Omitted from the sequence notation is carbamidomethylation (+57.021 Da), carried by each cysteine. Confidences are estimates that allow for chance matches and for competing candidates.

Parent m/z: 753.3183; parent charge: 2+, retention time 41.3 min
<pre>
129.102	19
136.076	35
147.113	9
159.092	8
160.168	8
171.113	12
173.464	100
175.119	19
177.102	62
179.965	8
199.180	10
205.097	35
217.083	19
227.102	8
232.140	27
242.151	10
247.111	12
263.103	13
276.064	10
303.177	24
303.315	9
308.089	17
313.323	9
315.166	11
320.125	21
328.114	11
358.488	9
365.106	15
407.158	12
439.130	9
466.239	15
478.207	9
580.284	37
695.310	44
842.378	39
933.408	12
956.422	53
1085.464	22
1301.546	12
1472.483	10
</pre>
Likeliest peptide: GFDTENFDNYAGR (high)
PTMs: none | Formula: C65H88N18O24 | Monoisotopic mass: 1504.6219 Da | Precursor mass error: +0.1 ppm | Bonds covered: 11 of 12 | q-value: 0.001 | Specificity: one end was not made by the enzyme | Residues the ladder does not order: G1-F2
Assignments:
- 136.076: imm. Y
- 175.119: y1
- 177.102: a2
- 205.097: b2
- 217.083: internal-DT
- 232.140: y2
- 263.103: internal-FD
- 303.177: y3
- 320.125: b3
- 466.239: y4
- 580.284: y5
- 695.310: y6
- 842.378: y7
- 956.422: y8
- 1085.464: y9
- 1301.546: y11

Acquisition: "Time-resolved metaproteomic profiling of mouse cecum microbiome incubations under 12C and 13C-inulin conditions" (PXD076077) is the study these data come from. Cleaved with trypsin. How were the spectra acquired? On Orbitrap Fusion, using HCD.